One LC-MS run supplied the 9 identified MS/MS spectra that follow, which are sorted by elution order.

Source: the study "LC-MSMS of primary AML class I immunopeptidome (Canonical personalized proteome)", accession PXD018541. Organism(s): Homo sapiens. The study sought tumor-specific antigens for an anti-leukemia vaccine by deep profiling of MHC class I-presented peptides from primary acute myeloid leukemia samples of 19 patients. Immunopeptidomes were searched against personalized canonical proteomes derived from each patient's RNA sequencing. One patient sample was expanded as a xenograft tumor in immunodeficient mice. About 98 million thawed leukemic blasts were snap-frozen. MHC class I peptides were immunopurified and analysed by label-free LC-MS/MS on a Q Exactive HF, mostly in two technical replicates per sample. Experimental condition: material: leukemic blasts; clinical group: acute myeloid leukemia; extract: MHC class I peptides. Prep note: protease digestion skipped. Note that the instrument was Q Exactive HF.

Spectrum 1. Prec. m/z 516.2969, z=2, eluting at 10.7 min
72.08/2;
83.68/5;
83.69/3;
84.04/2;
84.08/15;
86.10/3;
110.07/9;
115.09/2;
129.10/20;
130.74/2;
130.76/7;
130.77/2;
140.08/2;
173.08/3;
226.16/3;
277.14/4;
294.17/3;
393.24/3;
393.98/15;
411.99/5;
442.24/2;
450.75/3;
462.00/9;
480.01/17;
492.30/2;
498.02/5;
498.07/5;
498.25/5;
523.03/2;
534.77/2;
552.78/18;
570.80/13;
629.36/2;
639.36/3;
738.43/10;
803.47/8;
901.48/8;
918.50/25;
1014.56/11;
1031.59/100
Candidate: HRVVHRDL
P(correct): 90%
Close rivals: none found
PTMs: none | Error: +0.8 ppm | Backbone bonds with an ion: 5 of 7 | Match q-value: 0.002
Matched peaks: 72.08 is imm(V), 86.10 is imm(L/I), 110.07 is imm(H), 277.14 is b2-NH3, 294.17 is b2, 393.24 is b3, 442.24 is b7-NH3 2+, 450.75 is b7 2+, 492.30 is b4, 629.36 is b5, 639.36 is y5, 738.43 is y6, 1031.59 is p

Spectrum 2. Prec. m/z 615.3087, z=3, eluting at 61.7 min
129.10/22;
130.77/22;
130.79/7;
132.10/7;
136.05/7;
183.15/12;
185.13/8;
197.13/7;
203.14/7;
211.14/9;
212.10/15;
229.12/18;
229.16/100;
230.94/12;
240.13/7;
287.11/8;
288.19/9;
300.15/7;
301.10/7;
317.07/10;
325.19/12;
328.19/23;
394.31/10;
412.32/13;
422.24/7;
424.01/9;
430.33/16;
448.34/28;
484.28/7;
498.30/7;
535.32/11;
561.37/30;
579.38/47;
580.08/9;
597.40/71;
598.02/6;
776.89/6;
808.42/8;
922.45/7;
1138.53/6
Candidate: IPNPIGSENSEKTTM[Oxidation]PL
P(correct): 99%
Close rivals: none found
PTMs: oxidation on M15 | Error: +0.5 ppm | Backbone bonds with an ion: 8 of 16 | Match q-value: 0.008
Matched peaks: 132.10 is y1, 183.15 is a2, 211.14 is b2, 229.16 is y2, 325.19 is b3, 422.24 is b4, 535.32 is b5, 808.42 is b8, 1138.53 is b11

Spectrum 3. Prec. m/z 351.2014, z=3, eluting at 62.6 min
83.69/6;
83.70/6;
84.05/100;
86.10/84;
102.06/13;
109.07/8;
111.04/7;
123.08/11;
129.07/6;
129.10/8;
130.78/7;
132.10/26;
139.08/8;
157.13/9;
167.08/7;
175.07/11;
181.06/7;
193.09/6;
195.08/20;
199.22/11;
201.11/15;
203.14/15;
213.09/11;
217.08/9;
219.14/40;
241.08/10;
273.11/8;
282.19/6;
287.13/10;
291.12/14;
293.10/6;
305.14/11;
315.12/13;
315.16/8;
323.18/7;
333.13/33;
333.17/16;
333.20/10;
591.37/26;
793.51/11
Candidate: EEALRLHAL
P(correct): 90%
Close rivals: none found
PTMs: none | Error: +0.2 ppm | Backbone bonds with an ion: 3 of 8 | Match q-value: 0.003
Matched peaks: 84.05 is imm(E-H2O), 86.10 is imm(L/I), 102.06 is a1, 132.10 is y1, 203.14 is y2, 241.08 is b2-H2O, 793.51 is y7

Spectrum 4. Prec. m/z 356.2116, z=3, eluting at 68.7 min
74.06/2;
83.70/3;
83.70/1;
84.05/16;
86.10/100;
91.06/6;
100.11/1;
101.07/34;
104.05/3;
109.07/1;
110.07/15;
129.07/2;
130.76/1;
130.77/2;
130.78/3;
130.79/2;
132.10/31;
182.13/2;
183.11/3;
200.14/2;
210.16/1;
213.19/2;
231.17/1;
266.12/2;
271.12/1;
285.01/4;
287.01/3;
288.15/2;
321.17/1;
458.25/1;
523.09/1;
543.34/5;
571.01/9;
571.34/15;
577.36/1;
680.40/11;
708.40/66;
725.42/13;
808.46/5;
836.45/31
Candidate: MRLGLHQVL
P(correct): 99%
Close rivals: none found
PTMs: none | Error: +1.2 ppm | Backbone bonds with an ion: 6 of 8 | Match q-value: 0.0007
Matched peaks: 84.05 is imm(Q-NH3), 86.10 is imm(L/I), 101.07 is imm(Q), 104.05 is imm(M), 110.07 is imm(H), 132.10 is y1, 231.17 is y2, 266.12 is int. HQ, 271.12 is b2-NH3, 288.15 is b2, 458.25 is b4, 543.34 is a5, 571.34 is b5, 680.40 is a6, 708.40 is b6, 808.46 is a7, 836.45 is b7

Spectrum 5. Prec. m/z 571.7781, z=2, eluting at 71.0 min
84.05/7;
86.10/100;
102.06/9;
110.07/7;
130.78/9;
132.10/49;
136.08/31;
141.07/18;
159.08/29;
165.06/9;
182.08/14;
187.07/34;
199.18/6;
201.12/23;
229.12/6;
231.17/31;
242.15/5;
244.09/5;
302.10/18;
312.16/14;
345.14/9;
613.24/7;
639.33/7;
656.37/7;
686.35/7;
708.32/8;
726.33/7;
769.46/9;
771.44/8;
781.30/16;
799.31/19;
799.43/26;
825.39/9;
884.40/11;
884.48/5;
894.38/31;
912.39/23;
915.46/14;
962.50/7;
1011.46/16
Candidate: GEDAMGHTIVL
P(correct): 99%
Close rivals: none found
PTMs: none | Error: -1.8 ppm | Backbone bonds with an ion: 5 of 10 | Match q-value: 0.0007
Matched peaks: 84.05 is imm(E-H2O), 86.10 is imm(L/I), 102.06 is imm(E), 110.07 is imm(H), 132.10 is y1, 159.08 is a2, 187.07 is b2, 231.17 is y2, 302.10 is b3, 781.30 is b8-H2O, 799.31 is b8, 884.40 is a9, 894.38 is b9-H2O, 912.39 is b9, 1011.46 is b10

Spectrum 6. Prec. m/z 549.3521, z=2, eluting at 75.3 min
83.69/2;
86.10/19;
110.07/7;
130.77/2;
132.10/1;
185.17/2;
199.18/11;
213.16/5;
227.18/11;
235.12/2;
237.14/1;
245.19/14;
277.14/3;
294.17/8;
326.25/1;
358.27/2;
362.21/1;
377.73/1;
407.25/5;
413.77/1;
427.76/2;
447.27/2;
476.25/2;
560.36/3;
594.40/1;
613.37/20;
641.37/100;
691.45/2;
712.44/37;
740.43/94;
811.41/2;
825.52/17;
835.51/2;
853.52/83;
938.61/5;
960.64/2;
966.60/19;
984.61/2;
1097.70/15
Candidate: HRLPHVLLL
P(correct): 99%
Close rivals: none found
PTMs: none | Error: +2.5 ppm | Backbone bonds with an ion: 8 of 8 | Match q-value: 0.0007
Matched peaks: 86.10 is imm(L/I), 110.07 is imm(H), 132.10 is y1, 185.17 is int. VL-CO, 213.16 is int. VL, 227.18 is y2-H2O, 235.12 is int. PH, 237.14 is int. HV, 245.19 is y2, 277.14 is b2-NH3, 294.17 is b2, 326.25 is int. VLL, 358.27 is y3, 362.21 is b6-NH3 2+, 407.25 is b3, 447.27 is int. LPHV, 560.36 is int. PHVLL, 594.40 is y5, 613.37 is a5, 641.37 is b5, 691.45 is y6, 712.44 is a6, 740.43 is b6, 825.52 is a7, 835.51 is b7-H2O, 853.52 is b7, 938.61 is a8, 960.64 is y8, 966.60 is b8, 1097.70 is p

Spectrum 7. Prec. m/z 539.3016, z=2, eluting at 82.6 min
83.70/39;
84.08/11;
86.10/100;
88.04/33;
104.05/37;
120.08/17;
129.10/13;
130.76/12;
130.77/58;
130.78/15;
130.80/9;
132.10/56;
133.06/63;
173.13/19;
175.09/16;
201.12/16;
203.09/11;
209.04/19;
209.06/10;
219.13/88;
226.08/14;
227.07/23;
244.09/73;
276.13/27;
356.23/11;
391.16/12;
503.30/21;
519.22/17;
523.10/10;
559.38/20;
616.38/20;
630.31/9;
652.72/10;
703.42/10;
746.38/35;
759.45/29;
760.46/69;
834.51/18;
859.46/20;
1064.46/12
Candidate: DQFQKVLSL
P(correct): 99%
Close rivals: none found
PTMs: none | Error: +1.9 ppm | Backbone bonds with an ion: 6 of 8 | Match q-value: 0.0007
Matched peaks: 84.08 is imm(K-NH3), 86.10 is imm(L/I), 88.04 is a1, 120.08 is imm(F), 132.10 is y1, 201.12 is y2-H2O, 219.13 is y2, 226.08 is b2-H2O, 227.07 is b2-NH3, 244.09 is b2, 276.13 is int. QF, 356.23 is int. QKV, 391.16 is b3, 503.30 is int. FQKV, 519.22 is b4, 559.38 is y5, 746.38 is b6, 834.51 is y7, 859.46 is b7

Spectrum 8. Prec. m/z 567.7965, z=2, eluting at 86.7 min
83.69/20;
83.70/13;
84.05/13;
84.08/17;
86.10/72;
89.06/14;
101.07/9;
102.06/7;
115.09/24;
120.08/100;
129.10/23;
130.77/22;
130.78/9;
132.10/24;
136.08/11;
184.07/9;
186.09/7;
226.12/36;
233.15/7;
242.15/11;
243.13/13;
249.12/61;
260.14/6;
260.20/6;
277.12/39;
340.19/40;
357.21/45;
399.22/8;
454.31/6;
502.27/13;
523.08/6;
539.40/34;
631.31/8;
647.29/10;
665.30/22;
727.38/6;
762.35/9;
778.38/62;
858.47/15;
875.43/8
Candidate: FEMKELPQL
P(correct): 99%
Close rivals: none found
PTMs: none | Error: -0.6 ppm | Backbone bonds with an ion: 5 of 8 | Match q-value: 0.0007
Matched peaks: 84.05 is imm(E-H2O), 84.08 is imm(K-NH3), 86.10 is imm(L/I), 101.07 is imm(Q), 102.06 is imm(E), 120.08 is imm(F), 132.10 is y1, 226.12 is int. PQ, 242.15 is y2-H2O, 243.13 is y2-NH3, 249.12 is a2, 260.14 is int. MK, 277.12 is b2, 340.19 is y3-NH3, 357.21 is y3, 502.27 is int. MKEL, 647.29 is b5-H2O, 665.30 is b5, 778.38 is b6, 858.47 is y7, 875.43 is b7

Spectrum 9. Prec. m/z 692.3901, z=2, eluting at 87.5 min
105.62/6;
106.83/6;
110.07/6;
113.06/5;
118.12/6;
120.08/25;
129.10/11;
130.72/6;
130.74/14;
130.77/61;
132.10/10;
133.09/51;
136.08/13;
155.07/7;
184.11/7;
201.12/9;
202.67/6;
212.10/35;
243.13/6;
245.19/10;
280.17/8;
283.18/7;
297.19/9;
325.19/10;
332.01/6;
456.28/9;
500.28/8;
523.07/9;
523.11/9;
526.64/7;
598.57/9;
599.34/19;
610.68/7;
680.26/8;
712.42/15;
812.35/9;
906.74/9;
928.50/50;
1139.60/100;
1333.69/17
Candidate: KELEVIDTPNIL
P(correct): 99%
Close rivals: none found
PTMs: none | Error: -0.0 ppm | Backbone bonds with an ion: 6 of 11 | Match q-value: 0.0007
Matched peaks: 132.10 is y1, 245.19 is y2, 325.19 is int. PNI, 456.28 is y4, 500.28 is b4, 599.34 is b5, 712.42 is b6, 928.50 is b8, 1139.60 is b10